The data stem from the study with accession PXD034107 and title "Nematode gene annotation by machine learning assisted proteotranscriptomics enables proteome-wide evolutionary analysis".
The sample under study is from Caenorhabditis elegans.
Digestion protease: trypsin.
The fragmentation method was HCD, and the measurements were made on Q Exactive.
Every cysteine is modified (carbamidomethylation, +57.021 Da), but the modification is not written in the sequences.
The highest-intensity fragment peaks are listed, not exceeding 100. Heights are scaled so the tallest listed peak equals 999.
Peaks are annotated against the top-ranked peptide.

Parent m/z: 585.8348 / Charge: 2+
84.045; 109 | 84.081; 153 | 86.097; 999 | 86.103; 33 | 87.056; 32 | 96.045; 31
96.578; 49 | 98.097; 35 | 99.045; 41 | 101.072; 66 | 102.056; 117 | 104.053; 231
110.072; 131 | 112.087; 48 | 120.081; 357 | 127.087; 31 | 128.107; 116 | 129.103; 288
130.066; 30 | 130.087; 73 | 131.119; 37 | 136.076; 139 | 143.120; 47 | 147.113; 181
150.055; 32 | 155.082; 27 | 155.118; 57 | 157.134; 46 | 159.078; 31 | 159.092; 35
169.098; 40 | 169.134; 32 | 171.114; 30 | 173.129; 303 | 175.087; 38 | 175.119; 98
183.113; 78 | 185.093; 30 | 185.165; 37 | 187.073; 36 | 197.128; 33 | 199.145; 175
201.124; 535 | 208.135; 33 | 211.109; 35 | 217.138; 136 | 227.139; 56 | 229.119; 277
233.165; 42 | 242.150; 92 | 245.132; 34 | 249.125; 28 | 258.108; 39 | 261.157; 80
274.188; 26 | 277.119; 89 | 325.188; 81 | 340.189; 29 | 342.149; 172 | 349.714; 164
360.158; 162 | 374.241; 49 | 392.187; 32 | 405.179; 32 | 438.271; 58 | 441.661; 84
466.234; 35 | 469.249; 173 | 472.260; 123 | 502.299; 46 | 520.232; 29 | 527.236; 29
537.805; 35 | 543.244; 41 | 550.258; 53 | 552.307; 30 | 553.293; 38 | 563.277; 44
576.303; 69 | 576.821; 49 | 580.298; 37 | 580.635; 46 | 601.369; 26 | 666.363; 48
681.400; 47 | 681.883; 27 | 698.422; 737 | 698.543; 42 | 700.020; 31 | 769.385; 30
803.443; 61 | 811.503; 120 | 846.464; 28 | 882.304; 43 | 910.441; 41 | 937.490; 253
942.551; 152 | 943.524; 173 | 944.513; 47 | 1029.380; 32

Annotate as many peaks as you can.
147.113: y1 +K
261.157: y2 +N
374.241: y3 +L
502.299: y4 +Q
601.369: y5 +V
698.422: y6 +P
349.714: y6²⁺
811.503: y7 +L
942.551: y8 +M
229.119: b2 +EV
360.158: b3 +M
129.103: y1-H2O
130.087: y1-NH3
681.400: y6-NH3
211.109: b2-H2O
342.149: b3-H2O
102.056: a1
201.124: a2
576.821: precursor-H2O²⁺
169.134: PV-CO internal
197.128: PV internal
217.138: ML-CO internal
242.150: QL internal
245.132: ML internal
325.188: PVQ internal
438.271: LPVQ internal
84.045: imm(E-H2O)
84.081: imm(K-NH3)
86.097: imm(L/I)
87.056: imm(N)
101.072: imm(Q)
104.053: imm(M)

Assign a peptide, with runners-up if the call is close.
EVMLPVQLNK
Match probability: 99%

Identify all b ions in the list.
b2 and b3.

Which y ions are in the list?
y1, y2, y3, y4, y5, y6, y7 and y8.